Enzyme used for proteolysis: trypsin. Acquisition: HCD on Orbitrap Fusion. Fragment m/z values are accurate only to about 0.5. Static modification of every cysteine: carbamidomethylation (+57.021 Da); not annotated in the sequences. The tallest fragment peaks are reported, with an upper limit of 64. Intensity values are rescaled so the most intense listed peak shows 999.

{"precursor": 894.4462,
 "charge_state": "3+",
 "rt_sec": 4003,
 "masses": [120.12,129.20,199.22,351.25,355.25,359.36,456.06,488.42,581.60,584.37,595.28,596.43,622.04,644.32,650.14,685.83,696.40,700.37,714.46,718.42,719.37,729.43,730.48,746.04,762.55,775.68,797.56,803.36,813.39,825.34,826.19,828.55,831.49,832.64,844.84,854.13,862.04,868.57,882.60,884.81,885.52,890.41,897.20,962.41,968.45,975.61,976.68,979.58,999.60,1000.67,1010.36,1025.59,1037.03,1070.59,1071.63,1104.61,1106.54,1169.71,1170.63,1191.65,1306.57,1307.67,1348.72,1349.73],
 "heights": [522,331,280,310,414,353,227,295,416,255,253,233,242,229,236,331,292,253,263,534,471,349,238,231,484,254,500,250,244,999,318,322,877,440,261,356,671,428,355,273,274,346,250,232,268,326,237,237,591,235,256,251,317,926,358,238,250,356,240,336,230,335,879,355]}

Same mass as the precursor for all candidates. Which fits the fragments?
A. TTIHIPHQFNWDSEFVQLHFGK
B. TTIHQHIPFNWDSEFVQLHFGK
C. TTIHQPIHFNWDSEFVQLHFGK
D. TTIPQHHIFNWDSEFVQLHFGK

Answer: B

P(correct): 0.99
Interpreted peaks: [(831.49, "b7"), (718.42, "b6"), (120.12, "F immonium"), (832.64, "b7 13C"), (854.13, "b14(2+)"), (729.43, "y6"), (1191.65, "y10"), (129.20, "y1-H2O"), (975.61, "y8"), (828.55, "y7"), (351.25, "y3"), (488.42, "y4 or y8(2+)"), (968.45, "b16-NH3(2+) or b16-H2O(2+)"), (844.84, "b14-H2O(2+)"), (584.37, "y5-NH3"), (700.37, "b6-H2O"), (595.28, "b10(2+)"), (1106.54, "y18-NH3(2+) or y18-H2O(2+)"), (813.39, "b7-H2O"), (1104.61, "y9"), (976.68, "y8 13C"), (746.04, "b12(2+)"), (1306.57, "y11")]